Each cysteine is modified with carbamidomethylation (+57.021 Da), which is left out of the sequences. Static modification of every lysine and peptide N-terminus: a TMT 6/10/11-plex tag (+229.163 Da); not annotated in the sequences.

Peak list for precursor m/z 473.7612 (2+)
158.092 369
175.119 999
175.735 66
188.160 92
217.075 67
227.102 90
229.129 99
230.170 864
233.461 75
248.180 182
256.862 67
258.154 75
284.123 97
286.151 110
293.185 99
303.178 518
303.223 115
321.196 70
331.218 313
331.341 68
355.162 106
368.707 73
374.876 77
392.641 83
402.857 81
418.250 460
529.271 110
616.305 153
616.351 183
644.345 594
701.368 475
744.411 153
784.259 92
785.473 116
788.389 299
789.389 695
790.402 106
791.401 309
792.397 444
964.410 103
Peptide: TSPEGAR - 90%
Monoisotopic mass: 945.5082 Da; Intensity explained: 62%; Backbone bonds with an ion: 5 of 6; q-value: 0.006; Protein match: LIM domain-binding protein 3 (LDB3, O75112); Position in protein: 172-178; Organism: Homo sapiens
Fragment annotation: y1-NH3 (158.09) | y1 (175.12) | internal PE (227.10) | y2-NH3 (229.13) | tag ion (230.17) | internal PEG (284.12) | y3-NH3 (286.15) | y3 (303.18) | a1 (303.22) | b1 (331.22) | internal PEGA (355.16) | b2 (418.25) | y5 (529.27) | y6 (616.31) | a4 (616.35) | b4 (644.35) | b5 (701.37)

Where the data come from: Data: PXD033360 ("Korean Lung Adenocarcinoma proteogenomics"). Organism of origin: Homo sapiens. Conditions of this sample: material: lung tissue; clinical group: never-smoker lung adenocarcinoma without EGFR or ALK alteration; extract: tryptic peptides, high-pH reversed-phase fraction, global proteome; fraction: 14. Peptides were produced with trypsin as the protease. Run on Q Exactive, fragmented with HCD.